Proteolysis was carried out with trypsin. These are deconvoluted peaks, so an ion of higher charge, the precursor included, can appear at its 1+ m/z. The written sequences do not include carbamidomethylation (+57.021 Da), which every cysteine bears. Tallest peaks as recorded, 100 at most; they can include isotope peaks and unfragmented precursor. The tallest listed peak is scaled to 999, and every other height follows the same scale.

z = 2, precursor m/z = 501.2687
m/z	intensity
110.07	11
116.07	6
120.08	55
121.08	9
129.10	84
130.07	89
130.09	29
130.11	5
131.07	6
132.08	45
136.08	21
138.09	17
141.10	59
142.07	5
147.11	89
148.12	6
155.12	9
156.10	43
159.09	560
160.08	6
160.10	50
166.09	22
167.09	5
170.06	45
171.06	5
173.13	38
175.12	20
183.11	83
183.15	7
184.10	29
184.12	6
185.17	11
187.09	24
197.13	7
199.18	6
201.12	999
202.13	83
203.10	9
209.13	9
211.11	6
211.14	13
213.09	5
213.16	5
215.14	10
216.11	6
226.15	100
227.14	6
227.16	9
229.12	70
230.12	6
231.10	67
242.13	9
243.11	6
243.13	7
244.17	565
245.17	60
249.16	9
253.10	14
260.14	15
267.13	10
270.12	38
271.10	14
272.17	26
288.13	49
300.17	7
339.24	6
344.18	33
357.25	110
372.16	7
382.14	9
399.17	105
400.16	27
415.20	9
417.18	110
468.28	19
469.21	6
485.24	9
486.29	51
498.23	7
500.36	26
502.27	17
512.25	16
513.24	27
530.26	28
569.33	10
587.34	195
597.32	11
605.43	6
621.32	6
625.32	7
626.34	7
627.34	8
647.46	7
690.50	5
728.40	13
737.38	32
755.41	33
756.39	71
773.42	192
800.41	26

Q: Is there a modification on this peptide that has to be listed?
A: No, none to report.

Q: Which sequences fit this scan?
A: {"DLWTELPK": "firm"}

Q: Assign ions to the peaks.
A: 129.10 y(1)-H2O, 130.09 y(1)-NH3, 130.11 y(1)-H2O isotope, 147.11 y(1), 148.12 y(1) isotope, 159.09 Imm-W, 160.10 Imm-W isotope, 183.15 internal-LP-CO, 201.12 a(2), 202.13 a(2) isotope, 203.10 internal-TE-CO, 211.11 b(2)-H2O, 211.14 internal-LP, 213.09 internal-TE-H2O, 215.14 internal-EL-CO, 226.15 y(2)-H2O, 227.14 y(2)-NH3, 227.16 y(2)-H2O isotope, 229.12 b(2), 230.12 b(2) isotope, 231.10 internal-TE, 243.13 internal-EL, 244.17 y(2), 245.17 y(2) isotope, 260.14 internal-WT-CO, 270.12 internal-WT-H2O, 288.13 internal-WT, 300.17 internal-LW, 339.24 y(3)-H2O, 344.18 internal-TEL, 357.25 y(3), 399.17 internal-WTE-H2O, 415.20 b(3), 417.18 internal-WTE, 468.28 y(4)-H2O, 486.29 y(4), 498.23 b(4)-H2O, 530.26 internal-LWTE, 569.33 y(5)-H2O, 587.34 y(5), 755.41 y(6)-H2O, 756.39 y(6)-NH3, 773.42 y(6)

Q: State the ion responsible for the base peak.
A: The peak at m/z 201.12 is assigned to a(2), which represents the first 2 residues (DL), charge 1+, minus CO.

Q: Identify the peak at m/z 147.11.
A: Assignment for m/z 147.11: y(1), i.e. the last residue (K), charge 1+.

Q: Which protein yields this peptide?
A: Proteasome-associated protein ECM29 homolog isoform X1 (LOC118282409, A0A9R0DLS0, Spodoptera frugiperda), residues 959 to 966; the same sequence is also encoded elsewhere (other genes: 1).